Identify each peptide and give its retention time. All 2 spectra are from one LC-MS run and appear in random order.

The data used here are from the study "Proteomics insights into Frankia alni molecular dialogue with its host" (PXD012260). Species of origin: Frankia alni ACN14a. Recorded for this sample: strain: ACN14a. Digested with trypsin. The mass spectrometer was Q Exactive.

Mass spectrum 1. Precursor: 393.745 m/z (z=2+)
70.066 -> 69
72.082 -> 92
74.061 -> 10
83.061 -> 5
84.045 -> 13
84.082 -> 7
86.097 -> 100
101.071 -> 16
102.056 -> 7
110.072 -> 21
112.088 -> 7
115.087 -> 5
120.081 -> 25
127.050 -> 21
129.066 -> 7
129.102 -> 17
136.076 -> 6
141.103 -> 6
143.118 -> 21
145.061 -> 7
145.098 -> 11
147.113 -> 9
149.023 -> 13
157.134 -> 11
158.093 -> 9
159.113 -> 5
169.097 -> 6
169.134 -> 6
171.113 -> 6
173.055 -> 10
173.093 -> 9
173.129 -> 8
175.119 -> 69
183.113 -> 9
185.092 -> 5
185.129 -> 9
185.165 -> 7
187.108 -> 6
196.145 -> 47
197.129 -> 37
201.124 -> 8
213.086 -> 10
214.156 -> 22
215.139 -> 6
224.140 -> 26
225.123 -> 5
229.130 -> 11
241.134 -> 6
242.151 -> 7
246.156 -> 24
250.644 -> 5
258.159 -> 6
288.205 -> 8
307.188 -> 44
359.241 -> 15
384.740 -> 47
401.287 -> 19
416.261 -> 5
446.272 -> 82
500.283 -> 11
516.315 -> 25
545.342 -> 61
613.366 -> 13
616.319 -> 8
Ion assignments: 175.119 is y1, 246.156 is y2, 359.241 is y3, 446.272 is y4, 545.342 is y5, 242.151 is b2, 158.093 is y1-NH3, 229.130 is y2-NH3, 224.140 is b2-H2O, 225.123 is b2-NH3, 101.071 is a1, 214.156 is a2, 384.740 is p-H2O++, 157.134 is IA-CO internal, 159.113 is VS-CO internal, 169.097 is VS-H2O internal, 173.129 is SI-CO internal, 183.113 is SI-H2O internal, 185.129 is IA internal, 187.108 is VS internal, 201.124 is SI internal, 72.082 is imm(V), 84.045 is imm(Q-NH3), 86.097 is imm(L/I), 112.088 is imm(R-NH3)
ID: QLVSIAR
Confidence: 0.99
Next best: none found
Recorded at 29.2 min

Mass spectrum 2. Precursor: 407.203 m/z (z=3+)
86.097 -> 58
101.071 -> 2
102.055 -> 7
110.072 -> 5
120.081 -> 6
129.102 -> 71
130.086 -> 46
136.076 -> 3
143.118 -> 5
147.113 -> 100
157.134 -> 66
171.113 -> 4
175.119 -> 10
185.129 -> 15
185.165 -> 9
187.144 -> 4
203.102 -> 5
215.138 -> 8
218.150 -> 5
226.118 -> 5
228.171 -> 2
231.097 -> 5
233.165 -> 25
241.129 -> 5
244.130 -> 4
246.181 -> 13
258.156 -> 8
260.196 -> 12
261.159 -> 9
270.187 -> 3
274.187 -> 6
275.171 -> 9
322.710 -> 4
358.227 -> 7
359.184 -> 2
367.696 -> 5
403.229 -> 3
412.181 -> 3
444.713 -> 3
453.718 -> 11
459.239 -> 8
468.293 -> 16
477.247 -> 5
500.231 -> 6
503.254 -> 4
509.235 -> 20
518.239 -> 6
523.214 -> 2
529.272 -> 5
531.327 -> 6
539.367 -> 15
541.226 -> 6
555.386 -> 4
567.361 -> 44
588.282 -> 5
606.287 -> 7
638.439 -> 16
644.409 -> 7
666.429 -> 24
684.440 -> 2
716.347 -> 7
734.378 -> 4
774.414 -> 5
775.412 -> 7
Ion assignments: 147.113 is y1, 218.150 is y2, 275.171 is y3, 477.247 is y4, 606.287 is y5, 734.378 is y6, 367.696 is y6++, 453.718 is y8++, 518.239 is y9++, 185.129 is b2, 129.102 is y1-H2O, 130.086 is y1-NH3, 588.282 is y5-H2O, 359.184 is y6-NH3++, 444.713 is y8-H2O++, 509.235 is y9-H2O++, 157.134 is a2, 244.130 is DK internal, 86.097 is imm(L/I), 102.055 is imm(E)
ID: ALEGDKEW(+15.99)GAK
Confidence: 0.90
Next best: none found
Recorded at 13.9 min